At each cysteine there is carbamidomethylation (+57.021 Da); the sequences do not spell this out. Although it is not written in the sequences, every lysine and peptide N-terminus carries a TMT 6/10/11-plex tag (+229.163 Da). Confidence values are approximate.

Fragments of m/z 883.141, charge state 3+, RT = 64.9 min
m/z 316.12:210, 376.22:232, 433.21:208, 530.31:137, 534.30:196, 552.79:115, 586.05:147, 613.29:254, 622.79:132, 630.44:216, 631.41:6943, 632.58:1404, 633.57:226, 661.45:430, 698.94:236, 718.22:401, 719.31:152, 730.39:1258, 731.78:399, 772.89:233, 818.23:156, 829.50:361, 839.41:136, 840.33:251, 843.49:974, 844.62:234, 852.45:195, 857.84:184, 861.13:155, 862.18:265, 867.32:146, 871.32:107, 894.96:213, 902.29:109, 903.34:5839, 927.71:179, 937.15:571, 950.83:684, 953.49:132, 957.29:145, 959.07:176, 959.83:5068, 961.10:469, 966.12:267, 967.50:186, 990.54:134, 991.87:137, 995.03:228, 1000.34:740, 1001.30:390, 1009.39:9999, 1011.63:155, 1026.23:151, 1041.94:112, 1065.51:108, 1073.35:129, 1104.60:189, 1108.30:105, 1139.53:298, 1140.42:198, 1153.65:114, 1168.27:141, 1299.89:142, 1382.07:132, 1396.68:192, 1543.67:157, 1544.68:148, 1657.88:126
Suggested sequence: WNMGPPGGLQEFNFIVPTGK
How sure: confident, 99%
Monoisotopic mass: 2646.4034 Da; From protein: Far upstream element-binding protein 1 (FUBP1, Q96AE4); Position in protein: 368-387; Organism: Homo sapiens; Observed mass: 2646.401 Da; Termini: one end was not made by the enzyme; Order not fixed by the main ion series: W1-M3, P5-L9, Q10-E11, P17-T18
Peaks accounted for: b16²⁺ or b8-NH3 (1009.39), y4 (631.41), b14²⁺ (903.34), b15²⁺ (959.83), y4 13C (632.58), y5 (730.39), y6 (843.49), b3 (661.45), b4 (718.22), b13²⁺ (829.50), b9 (1139.53), y4-H2O (613.29), b11²⁺ (698.94), y6 13C (844.62), y1 (376.22), y4²⁺ (316.12), y2 (433.21), b9 13C (1140.42), b11 (1396.68), b12 (1543.67), b4 13C (719.31), b12 13C (1544.68)

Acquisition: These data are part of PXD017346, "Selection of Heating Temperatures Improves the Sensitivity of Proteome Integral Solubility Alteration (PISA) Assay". The sample was obtained from Homo sapiens. The study evaluates how the choice of heating temperatures affects the sensitivity of the proteome integral solubility alteration (PISA) thermal shift assay. Human cell line lysate was treated with a ligand (here 10 mM NAD) or control, heated at selected temperatures (52 and 54 °C), and the soluble fractions were compared by TMT-based quantitative proteomics. Recorded for this sample: material: cell line lysate. Enzymatic digestion was performed using trypsin. Spectra were recorded on Orbitrap Fusion using CID fragmentation. Low-resolution MS/MS; allow 0.5 m/z on fragment masses.